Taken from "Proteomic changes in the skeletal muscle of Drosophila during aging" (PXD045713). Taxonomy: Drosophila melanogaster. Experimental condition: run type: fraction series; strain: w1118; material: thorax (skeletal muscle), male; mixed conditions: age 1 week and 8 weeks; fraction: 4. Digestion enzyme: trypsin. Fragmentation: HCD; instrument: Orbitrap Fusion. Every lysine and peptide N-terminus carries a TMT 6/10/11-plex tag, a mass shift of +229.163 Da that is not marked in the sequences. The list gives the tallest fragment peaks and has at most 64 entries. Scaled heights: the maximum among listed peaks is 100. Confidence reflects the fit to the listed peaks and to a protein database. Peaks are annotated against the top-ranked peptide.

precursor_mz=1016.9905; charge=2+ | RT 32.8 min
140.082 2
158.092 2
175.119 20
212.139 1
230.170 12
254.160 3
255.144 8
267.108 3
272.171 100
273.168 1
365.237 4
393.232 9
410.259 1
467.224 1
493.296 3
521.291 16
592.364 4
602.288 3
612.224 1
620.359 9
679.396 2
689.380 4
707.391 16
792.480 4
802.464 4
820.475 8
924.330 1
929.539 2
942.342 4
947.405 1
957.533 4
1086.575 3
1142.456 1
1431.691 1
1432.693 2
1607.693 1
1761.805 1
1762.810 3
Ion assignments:
- 175.119: y1
- 272.171: y2
- 602.288: y5
- 947.405: y8
- 393.232: b1
- 521.291: b2
- 620.359: b3
- 707.391: b4
- 820.475: b5
- 957.533: b6
- 1086.575: b7
- 1431.691: b10
- 1761.805: b13
- 158.092: y1-NH3
- 254.160: y2-H2O
- 255.144: y2-NH3
- 689.380: b4-H2O
- 802.464: b5-H2O
- 365.237: a1
- 493.296: a2
- 592.364: a3
- 679.396: a4
- 792.480: a5
- 929.539: a6
- 267.108: internal HE
- 467.224: internal SIHE
- 230.170: intact tag
- 1432.693: b10 13C
- 1762.810: b13 13C
Sequence: YQVSIHETEDTNDPR
Confidence: 99%
Competing matches: n/a
Modified residues: only the fixed ones
Elemental formula: C83[13C]4H134N23[15N]O32
Theoretical neutral mass: 2031.9701 Da
Matched intensity: 95%
Bond coverage: 10 of 14